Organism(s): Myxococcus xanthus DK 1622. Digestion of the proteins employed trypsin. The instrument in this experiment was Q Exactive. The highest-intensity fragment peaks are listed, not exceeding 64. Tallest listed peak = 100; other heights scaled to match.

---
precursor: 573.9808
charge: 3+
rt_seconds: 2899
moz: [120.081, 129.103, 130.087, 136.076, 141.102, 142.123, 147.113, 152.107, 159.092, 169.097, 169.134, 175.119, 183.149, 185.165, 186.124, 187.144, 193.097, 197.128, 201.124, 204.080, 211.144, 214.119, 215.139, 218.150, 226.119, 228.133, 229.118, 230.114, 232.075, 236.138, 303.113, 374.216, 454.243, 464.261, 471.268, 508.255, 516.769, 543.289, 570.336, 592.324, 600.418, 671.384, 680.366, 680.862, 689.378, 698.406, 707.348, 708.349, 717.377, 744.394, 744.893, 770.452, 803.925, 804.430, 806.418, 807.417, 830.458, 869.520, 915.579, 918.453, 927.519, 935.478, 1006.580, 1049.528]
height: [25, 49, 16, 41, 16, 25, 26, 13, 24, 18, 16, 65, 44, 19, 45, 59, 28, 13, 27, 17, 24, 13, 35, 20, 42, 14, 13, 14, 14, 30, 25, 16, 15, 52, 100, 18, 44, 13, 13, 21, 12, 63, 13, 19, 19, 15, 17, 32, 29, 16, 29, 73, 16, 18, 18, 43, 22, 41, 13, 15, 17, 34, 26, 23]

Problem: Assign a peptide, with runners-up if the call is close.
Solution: LTQQGWHVVTVPAGAR, 0.99

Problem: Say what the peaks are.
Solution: 471.268 [y5+]; 770.452 [y8+]; 175.119 [y1+]; 671.384 [y7+]; 187.144 [a2+]; 516.769 [b9-NH3++]; 226.119 [int(PAG)]; 869.520 [y9+]; 215.139 [b2+]; 236.138 [y5++]; 744.893 [y14-NH3++]; 201.124 [int(VT)]; 1006.580 [y10+]; 159.092 [immonium W]; 689.378 [y13++]; 680.862 [y13-NH3++]; 169.097 [int(PA)]; 804.430 [y15++ isotope]; 744.394 [y14-H2O++]; 374.216 [y4+]; 141.102 [int(PA-CO)]; 803.925 [y15++]; 454.243 [y5-NH3+]; 230.114 [int(TQ)]; 197.128 [b2-H2O+]; 570.336 [y6+]; 680.366 [y13-H2O++]

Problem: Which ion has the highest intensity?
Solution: m/z 471.268 is assigned as y5+, that is, the last 5 residues (PAGAR), charge 1+.

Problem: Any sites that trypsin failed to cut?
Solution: It has none.